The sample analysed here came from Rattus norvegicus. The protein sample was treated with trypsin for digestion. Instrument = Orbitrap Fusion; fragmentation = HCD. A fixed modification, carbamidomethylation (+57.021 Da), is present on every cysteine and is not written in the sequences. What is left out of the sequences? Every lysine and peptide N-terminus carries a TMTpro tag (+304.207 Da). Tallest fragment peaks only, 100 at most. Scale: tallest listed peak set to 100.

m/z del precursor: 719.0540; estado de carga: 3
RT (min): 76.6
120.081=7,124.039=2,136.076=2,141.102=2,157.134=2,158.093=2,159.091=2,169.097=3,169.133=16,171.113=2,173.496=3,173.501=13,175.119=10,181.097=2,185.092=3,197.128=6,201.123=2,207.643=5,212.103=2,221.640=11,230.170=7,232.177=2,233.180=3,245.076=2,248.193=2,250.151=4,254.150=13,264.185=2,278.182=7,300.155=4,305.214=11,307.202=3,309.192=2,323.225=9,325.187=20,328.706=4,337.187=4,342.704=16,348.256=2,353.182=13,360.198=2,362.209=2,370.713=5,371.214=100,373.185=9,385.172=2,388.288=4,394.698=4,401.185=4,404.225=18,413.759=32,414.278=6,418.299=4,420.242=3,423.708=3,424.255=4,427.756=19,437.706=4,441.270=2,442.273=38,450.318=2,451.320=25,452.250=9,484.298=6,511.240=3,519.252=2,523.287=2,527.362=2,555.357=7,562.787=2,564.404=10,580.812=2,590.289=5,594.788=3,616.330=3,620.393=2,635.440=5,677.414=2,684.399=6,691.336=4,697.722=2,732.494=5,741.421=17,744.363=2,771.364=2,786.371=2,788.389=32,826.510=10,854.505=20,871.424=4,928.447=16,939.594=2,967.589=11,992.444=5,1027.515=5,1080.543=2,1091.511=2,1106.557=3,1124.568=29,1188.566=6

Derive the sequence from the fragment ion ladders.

The precursor ion (m/z 719.0540, charge 3+) has a neutral mass of 2154.140 Da.

Stepping through the y ions from the C-terminus, beginning from water plus a proton (19.018):
y1 175.119: +156.101 = R
y3 404.225: +229.106 = a mass that would fit Q + T
y4 519.252: +115.027 = D
y5 590.289: +71.037 = A
y6 691.336: +101.047 = T
y7 788.389: +97.053 = P
y9 992.444: +204.055 = a mass that would fit G + M(+15.99)
y10 1091.511: +99.067 = V
y11 1188.566: +97.055 = P
Remaining mass between the last y ion and MH+: 966.58 = residues not identified by this step

b ladder (N-terminus first), start = proton (1.007):
b1 442.273: +441.266 = H with the terminal +304.21
b2 555.357: +113.084 = L/I
b3 684.399: +129.042 = E
b4 741.421: +57.022 = G
b5 854.505: +113.084 = L/I
b6 967.589: +113.084 = L/I

Putting the steps together: HLEGLLPV(204.055 Da)PTAD(229.106 Da)R. This is not a full sequence. I and L are not distinguished.

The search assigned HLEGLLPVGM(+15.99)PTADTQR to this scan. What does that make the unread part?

204.055 Da is GM(+15.99), whose residues add up to 204.057.
229.106 Da is TQ, whose residues add up to 229.106.
Total: 2154.143 Da calculated, 2154.140 Da from the precursor.

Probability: 99%
What each peak is:
158.093: y1-NH3
169.133: int PV-CO
171.113: int GL
175.119: y1
197.128: int PV
221.640: b1^2
254.150: int PVG
278.182: b2^2
300.155: int LEG
305.214: cleaved tag
342.704: b3^2
362.209: b4-H2O^2
371.214: b4^2
385.172: int PTAD
394.698: y7^2
401.185: int PVGM(+15.99)
404.225: y3
414.278: a1
427.756: b5^2
442.273: b1
484.298: b6^2
519.252: y4
527.362: a2
555.357: b2
562.787: y11-CH4SO^2
590.289: y5
594.788: y11^2
684.399: b3
691.336: y6
697.722: prec-CH4SO^3
741.421: b4
771.364: y7-NH3
788.389: y7
826.510: a5
854.505: b5
871.424: y8-CH4SO
928.447: y9-CH4SO
939.594: a6
967.589: b6
992.444: y9
1027.515: y10-CH4SO
1091.511: y10
1124.568: y11-CH4SO
1188.566: y11